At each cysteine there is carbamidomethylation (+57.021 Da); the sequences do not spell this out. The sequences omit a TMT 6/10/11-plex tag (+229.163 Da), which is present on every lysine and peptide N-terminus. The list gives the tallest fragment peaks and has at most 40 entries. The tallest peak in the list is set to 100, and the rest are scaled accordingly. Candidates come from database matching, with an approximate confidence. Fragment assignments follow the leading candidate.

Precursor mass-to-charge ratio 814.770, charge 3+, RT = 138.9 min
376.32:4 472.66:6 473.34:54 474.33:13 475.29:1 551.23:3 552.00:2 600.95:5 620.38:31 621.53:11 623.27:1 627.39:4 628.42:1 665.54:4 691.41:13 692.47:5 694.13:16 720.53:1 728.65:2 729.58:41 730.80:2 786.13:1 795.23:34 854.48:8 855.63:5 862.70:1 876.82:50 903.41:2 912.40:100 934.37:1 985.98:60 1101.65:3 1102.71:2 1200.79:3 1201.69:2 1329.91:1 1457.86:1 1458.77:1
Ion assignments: 376.32 (y1+), 473.34 (y2+), 620.38 (y3+), 691.41 (y4+), 854.48 (y5+), 627.39 (b4+), 1101.65 (b8+), 551.23 (b8++), 1200.79 (b9+), 600.95 (b9++), 665.54 (b10++), 694.13 (b11++), 1457.86 (b12+), 729.58 (b12++), 795.23 (b13++), 876.82 (b14++), 912.40 (b15++), 985.98 (b16++), 474.33 (y2+ isotope), 621.53 (y3+ isotope), 628.42 (b4+ isotope), 692.47 (y4+ isotope), 855.63 (y5+ isotope), 1102.71 (b8+ isotope), 1201.69 (b9+ isotope), 1458.77 (b12+ isotope)
What it could be:
1) LQGVSCQVVEGAMYAFPK, probability 0.99
Chemical formula: C104[13C]8H178N24[15N]2O30S2; Intensity explained: 96%; Bonds covered: 11 of 17; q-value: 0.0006; From protein: Alanine transaminase (PAPYR_3344, A0ABQ8UMD4); Protein positions: 383-400; Stretches of unproven order: L1-V4, S5-V8

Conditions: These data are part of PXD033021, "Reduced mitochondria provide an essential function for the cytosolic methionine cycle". Sample organism: Paratrimastix pyriformis. Sample conditions: material: cells; tmt channels: differential centrifugation subcellular fractions (LOPIT). Proteins were cut into peptides with trypsin. The peptide ions were fragmented by CID; the mass spectrometer was Orbitrap Fusion. Fragments were measured at unit resolution, so match them within 0.5 m/z.